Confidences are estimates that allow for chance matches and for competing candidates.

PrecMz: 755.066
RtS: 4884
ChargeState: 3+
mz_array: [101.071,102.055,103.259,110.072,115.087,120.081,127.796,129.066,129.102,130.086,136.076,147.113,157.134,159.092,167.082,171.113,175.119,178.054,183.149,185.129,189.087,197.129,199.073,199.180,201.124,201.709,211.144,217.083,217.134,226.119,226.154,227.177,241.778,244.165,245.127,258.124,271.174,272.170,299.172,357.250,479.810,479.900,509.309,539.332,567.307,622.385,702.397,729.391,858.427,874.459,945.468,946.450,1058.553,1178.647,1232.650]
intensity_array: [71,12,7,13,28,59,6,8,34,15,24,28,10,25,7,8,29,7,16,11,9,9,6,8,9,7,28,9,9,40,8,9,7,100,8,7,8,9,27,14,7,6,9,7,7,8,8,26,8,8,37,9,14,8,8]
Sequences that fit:
1. LGQPLLNENPQLSEGWEIPK with an M+1 precursor [90%]
Modifications: none
Chemical formula: C102H160N26O32
Matched intensity: 49%
Bond coverage: 11 of 19
Protein: Zinc finger CCHC domain-containing protein 8 (ZCCHC8, Q6NZY4)
Residues: 183-202
Species: Homo sapiens
Neutral mass: 2262.176 Da (M+1 peak)
Annotated peaks: 101.071 -> Q immonium, 102.055 -> E immonium, 129.102 -> y1-18, 130.086 -> y1-17, 147.113 -> y1, 159.092 -> W immonium, 171.113 -> b2, 226.154 -> y2-18, 244.165 -> y2, 271.174 -> a3, 299.172 -> b3, 357.250 -> y3, 509.309 -> b5, 622.385 -> b6, 729.391 -> y6, 858.427 -> y7, 945.468 -> y8, 1058.553 -> y9

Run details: Sample organism: Homo sapiens. Conditions of this sample: material: colon tissue; method: LC-MS/MS, Q Exactive HF. Enzymatic digestion was performed using trypsin. These are HCD spectra.